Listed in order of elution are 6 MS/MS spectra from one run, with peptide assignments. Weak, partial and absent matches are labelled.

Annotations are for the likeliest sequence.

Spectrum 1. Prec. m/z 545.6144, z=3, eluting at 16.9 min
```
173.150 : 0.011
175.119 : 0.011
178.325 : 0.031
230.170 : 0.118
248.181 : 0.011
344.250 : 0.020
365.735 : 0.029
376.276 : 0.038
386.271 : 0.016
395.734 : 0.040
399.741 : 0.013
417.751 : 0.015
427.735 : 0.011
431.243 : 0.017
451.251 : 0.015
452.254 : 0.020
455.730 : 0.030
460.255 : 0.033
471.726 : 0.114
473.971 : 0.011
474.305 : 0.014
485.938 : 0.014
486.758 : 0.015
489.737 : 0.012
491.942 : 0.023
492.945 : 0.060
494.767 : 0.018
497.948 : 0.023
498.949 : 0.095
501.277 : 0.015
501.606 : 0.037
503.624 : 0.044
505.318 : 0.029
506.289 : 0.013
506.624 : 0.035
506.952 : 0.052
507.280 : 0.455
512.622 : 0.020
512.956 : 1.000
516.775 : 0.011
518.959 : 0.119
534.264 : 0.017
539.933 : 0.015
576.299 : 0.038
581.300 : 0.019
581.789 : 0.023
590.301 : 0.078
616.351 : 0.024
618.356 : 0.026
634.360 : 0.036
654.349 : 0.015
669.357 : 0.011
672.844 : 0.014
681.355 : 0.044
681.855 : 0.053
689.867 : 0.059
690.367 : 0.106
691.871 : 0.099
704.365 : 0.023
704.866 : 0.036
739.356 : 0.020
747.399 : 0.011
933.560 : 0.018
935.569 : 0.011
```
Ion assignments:
mz,ion
230.170,intact tag
376.276,y1
386.271,b1
395.734,y4++
451.251,y5-H2O++
452.254,b5-H3PO4++
460.255,y5++
494.767,y6-H3PO4++
505.318,y2
512.956,parent-H3PO4+++
516.775,b6-H3PO4++
576.299,y7-H3PO4++
581.300,b7-H3PO4++
616.351,y3-H2O
618.356,b3-H3PO4
634.360,y3
747.399,b4-H3PO4
Peptide matches:
* (tmt)-RYS(ph)EREEK(tmt), 0.99
Calculated monoisotopic mass: 1633.8231 Da | Matched intensity: 43% | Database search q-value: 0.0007 | From protein: F-box only protein 38 (Fbxo38, Q8BMI0) | Organism: Mus musculus | Order not shown by the fragments: Y2-S3

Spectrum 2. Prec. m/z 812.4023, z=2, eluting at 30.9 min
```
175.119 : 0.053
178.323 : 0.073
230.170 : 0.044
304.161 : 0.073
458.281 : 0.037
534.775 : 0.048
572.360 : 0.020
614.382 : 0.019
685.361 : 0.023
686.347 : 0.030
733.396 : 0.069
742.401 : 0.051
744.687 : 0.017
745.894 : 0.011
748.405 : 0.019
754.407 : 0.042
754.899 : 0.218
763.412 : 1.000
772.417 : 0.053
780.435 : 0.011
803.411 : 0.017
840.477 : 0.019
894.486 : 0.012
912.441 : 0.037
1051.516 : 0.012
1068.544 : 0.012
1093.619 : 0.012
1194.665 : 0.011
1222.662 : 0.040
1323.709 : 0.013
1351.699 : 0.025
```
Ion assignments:
mz,ion
175.119,y1
230.170,intact tag
304.161,y2
458.281,b2
534.775,y9-H3PO4++
614.382,b3
686.347,y6-H3PO4
763.412,parent-H3PO4++
840.477,b5
894.486,b6-NH3
912.441,y8-H3PO4
1068.544,y9-H3PO4
1093.619,b8-H3PO4
1222.662,b9-H3PO4
1351.699,b10-H3PO4
Peptide matches:
* (tmt)-IDRPEAIS(ph)EER, 0.99
Calculated monoisotopic mass: 1622.7868 Da | Matched intensity: 69% | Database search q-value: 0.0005 | From protein: Small COPII coat GTPase SAR1B (Sar1b, Q9CQC9) | Organism: Mus musculus | Order not shown by the fragments: I1-D2, P4-E5, A6-E9

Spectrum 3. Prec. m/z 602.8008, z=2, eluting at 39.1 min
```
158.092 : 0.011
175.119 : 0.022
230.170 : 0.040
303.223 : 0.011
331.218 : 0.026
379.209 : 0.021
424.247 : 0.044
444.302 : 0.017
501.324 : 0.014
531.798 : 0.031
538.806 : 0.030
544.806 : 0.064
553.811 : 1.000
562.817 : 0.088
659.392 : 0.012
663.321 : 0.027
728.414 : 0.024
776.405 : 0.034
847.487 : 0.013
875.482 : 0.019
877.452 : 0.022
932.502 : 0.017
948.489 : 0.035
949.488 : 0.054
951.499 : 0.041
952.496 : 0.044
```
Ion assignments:
mz,ion
158.092,y1-NH3
175.119,y1
230.170,intact tag
303.223,a1
331.218,b1
379.209,y3
444.302,b2
501.324,b3
553.811,parent-H3PO4++
659.392,b5
663.321,y7-H3PO4
728.414,b6-H3PO4
776.405,y8-H3PO4
875.482,b7-H3PO4
932.502,b8-H3PO4
Peptide matches:
* (tmt)-TLGTGS(ph)FGR, 0.95
Calculated monoisotopic mass: 1203.5852 Da | Matched intensity: 74% | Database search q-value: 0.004 | Order not shown by the fragments: T4-G5, F7-G8

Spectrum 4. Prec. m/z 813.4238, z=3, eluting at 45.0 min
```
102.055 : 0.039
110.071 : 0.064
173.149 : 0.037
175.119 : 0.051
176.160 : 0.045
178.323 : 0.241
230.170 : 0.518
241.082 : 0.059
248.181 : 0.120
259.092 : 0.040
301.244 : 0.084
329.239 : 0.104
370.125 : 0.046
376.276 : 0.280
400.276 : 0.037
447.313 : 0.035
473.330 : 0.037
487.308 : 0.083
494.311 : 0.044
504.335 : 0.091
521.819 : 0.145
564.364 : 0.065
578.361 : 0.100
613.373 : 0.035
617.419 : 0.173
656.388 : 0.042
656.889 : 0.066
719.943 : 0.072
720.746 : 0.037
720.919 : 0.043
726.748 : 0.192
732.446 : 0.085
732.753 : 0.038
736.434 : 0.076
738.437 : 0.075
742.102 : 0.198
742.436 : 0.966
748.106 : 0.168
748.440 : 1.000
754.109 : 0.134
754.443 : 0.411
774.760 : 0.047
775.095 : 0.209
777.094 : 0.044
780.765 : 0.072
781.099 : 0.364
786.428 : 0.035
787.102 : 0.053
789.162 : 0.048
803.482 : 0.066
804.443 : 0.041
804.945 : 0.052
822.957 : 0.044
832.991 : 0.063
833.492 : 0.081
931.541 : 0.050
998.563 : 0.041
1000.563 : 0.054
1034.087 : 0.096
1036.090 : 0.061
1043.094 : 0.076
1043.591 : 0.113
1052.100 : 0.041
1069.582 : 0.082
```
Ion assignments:
mz,ion
102.055,imm E
230.170,intact tag
301.244,a1
329.239,b1
376.276,y1
487.308,y2-NH3
504.335,y2
521.819,b6-H3PO4++
578.361,b7-H3PO4++
617.419,y3
732.446,y4
780.765,parent-H3PO4+++
803.482,y5
931.541,y6
1000.563,y7-H3PO4
Peptide matches:
* (tmt)-VS(ph)EK(tmt)ASLSS(ph)QADLQK(tmt), 0.45
* (tmt)-VSEK(tmt)AS(ph)LSS(ph)QADLQK(tmt), 0.30
* (tmt)-VS(ph)EK(tmt)ASLS(ph)SQADLQK(tmt), 0.15
* (tmt)-VSEK(tmt)AS(ph)LS(ph)SQADLQK(tmt), 0.10
The fragments leave the site open.
From protein: Protein cordon-bleu (Cobl, Q5NBX1) | Organism: Mus musculus

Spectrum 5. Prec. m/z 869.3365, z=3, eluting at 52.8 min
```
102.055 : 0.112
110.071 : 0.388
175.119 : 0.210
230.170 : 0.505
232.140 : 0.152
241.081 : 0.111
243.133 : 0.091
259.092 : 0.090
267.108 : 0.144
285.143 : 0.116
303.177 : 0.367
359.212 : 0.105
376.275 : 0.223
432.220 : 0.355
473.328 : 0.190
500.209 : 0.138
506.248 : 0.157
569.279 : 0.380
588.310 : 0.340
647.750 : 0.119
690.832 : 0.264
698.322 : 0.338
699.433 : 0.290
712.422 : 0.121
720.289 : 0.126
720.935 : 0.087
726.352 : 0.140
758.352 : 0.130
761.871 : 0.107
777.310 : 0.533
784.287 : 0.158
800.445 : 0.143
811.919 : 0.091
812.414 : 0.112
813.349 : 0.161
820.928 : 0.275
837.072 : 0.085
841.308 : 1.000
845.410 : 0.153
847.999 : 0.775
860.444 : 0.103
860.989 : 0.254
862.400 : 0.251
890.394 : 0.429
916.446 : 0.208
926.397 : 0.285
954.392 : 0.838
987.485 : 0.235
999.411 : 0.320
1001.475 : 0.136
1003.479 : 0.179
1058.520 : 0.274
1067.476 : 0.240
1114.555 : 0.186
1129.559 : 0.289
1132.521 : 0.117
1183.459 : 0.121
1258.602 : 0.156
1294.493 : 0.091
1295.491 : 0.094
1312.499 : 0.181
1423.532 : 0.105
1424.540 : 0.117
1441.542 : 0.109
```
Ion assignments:
mz,ion
102.055,imm E
110.071,imm H
175.119,y1
230.170,intact tag
232.140,y2
285.143,y5++
303.177,y3
359.212,b1
432.220,y4
500.209,y9++
506.248,b2
569.279,y5
698.322,y6
720.289,b4-CH4SO
777.310,b5-CH4SO
784.287,b4
813.349,y7
841.308,b5
847.999,parent-CH4SO+++
890.394,b6-CH4SO
926.397,a6
954.392,b6
999.411,y9
1003.479,b7-CH4SO
1067.476,b7
1132.521,b8-CH4SO
1183.459,y11-H3PO4
1312.499,y12-H3PO4
1441.542,y13-H3PO4
Peptide matches:
* (tmt)-EM(ox)C(mmts)EGLLEES(ph)DGEDEHEAGR, 0.99
Calculated monoisotopic mass: 2604.9859 Da | Matched intensity: 61% | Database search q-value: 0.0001 | From protein: Ribosome biogenesis protein NOP53 (Nop53, Q8BK35) | Organism: Mus musculus | Order not shown by the fragments: C3-E4, E8-D11, G12-E13

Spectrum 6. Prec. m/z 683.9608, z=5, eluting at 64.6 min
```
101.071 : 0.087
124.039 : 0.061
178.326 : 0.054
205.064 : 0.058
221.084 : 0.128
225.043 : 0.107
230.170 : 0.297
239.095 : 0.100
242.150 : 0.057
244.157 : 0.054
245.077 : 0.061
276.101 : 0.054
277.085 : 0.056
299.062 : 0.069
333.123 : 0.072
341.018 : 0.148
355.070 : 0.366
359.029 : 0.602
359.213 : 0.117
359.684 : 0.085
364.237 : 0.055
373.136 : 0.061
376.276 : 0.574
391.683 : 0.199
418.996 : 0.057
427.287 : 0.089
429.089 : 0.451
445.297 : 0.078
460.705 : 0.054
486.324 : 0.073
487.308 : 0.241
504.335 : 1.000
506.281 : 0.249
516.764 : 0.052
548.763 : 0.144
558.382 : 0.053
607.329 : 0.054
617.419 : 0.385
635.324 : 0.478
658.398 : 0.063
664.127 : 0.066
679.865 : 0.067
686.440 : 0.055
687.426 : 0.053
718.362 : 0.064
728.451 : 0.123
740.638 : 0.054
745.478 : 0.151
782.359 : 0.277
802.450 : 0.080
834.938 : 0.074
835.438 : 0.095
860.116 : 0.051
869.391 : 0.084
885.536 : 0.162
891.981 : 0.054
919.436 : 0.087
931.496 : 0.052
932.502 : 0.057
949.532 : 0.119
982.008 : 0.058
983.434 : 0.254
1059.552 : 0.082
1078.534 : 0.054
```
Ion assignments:
mz,ion
101.071,imm Q
205.064,int(GM(ox))
230.170,intact tag
242.150,int(LQ)
244.157,y2-NH3++
245.077,int(ED)
276.101,int(M(ox)Q)
277.085,int(EM(ox))
333.123,int(GM(ox)Q)
359.213,b1
373.136,int(DEQ)
376.276,y1
427.287,int(SK(tmt)-H2O)
445.297,int(SK(tmt))
486.324,y2-H2O
487.308,y2-NH3
504.335,y2
506.281,b2
558.382,int(SK(tmt)I)
607.329,a3
617.419,y3
635.324,b3
686.440,int(LQSK(tmt))
687.426,int(SK(tmt)IE)
718.362,b4-CH4SO
728.451,y4-NH3
745.478,y4
782.359,b4
834.938,b10++
835.438,b10++ M+1
869.391,b5
885.536,y6-CH4SO
919.436,b6-CH4SO
932.502,y6-NH3
949.532,y6
983.434,b6
Peptide matches:
* (tmt)-EFEM(ox)SNLQSK(tmt)IEDEQALGM(ox)QLQK(tmt), 0.99
Calculated monoisotopic mass: 3414.7619 Da | Matched intensity: 63% | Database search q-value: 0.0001 | Order not shown by the fragments: L7-K10, I11-L17, G18-M19

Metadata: This one is from Mus musculus. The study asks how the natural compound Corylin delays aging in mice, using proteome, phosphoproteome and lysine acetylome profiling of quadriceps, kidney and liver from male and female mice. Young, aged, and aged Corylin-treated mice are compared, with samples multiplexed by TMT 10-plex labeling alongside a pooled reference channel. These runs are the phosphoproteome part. Conditions of this sample: strain: C57BL/6J; material: quadriceps muscle; extract: TiO2 phosphopeptide enrichment (acetyl-lysine flow-through); sex: male; mixed groups: young, aged, aged + Corylin, pooled reference. The protein sample was treated with trypsin for digestion. MS/MS acquired on Orbitrap Fusion Lumos.